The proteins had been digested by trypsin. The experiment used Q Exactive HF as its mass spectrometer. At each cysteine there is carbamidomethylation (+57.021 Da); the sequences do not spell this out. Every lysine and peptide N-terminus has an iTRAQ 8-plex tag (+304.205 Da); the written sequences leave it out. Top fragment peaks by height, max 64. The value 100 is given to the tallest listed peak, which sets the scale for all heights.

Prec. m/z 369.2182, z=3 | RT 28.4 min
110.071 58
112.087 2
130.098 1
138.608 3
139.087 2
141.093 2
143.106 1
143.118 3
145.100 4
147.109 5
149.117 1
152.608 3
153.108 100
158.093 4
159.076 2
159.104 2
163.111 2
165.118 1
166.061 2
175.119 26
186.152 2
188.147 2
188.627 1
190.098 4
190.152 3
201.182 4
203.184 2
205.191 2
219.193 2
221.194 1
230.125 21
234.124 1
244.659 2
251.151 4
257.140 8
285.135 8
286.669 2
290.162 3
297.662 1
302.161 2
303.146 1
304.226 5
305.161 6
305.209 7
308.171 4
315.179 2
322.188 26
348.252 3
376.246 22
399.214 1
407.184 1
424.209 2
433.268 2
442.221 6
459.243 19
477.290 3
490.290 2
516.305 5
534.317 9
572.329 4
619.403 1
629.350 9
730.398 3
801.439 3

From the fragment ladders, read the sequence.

The 3+ precursor ion, m/z 369.2182, has neutral mass 1104.633 Da.

y ions: C-terminus first, starting mass water plus a proton (19.018):
y1 175.119: +156.101 = R
y2 322.188: +147.069 = F
y3 459.243: +137.055 = H
y4 572.329: +113.086 = L/I
y5 629.350: +57.021 = G
y6 730.398: +101.048 = T
Subtract the last y ion from the whole peptide (MH+): 375.24 = A with the terminal +304.21

The b series goes from the N-terminus, and its starting value is a proton (1.007):
b1 376.246: +375.239 = A with the terminal +304.21
b2 477.290: +101.044 = T
b3 534.317: +57.027 = G

matched_peptide = ATGLHFR; calculated_mass = 1104.635 Da. The ladders do not distinguish L from I.

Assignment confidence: very strong, 99%
Fragment matches:
| m/z | ion |
|---|---|
| 110.071 | imm H |
| 175.119 | y1 |
| 322.188 | y2 |
| 376.246 | b1 |
| 230.125 | y3^2 |
| 459.243 | y3 |
| 629.350 | y5 |
| 534.317 | b3 |
| 257.140 | internal HF-28 |
| 285.135 | internal HF |
| 305.209 | intact tag |
| 305.161 | y2-17 |
| 442.221 | y3-17 |
| 516.305 | b3-18 |
| 308.171 | internal GLH |
| 158.093 | y1-17 |
| 572.329 | y4 |
| 251.151 | internal LH |
| 477.290 | b2 |
| 348.252 | a1 |
| 730.398 | y6 |
| 112.087 | imm R-17 |
| 315.179 | y5^2 |
| 159.076 | internal TG |
| 286.669 | y4^2 |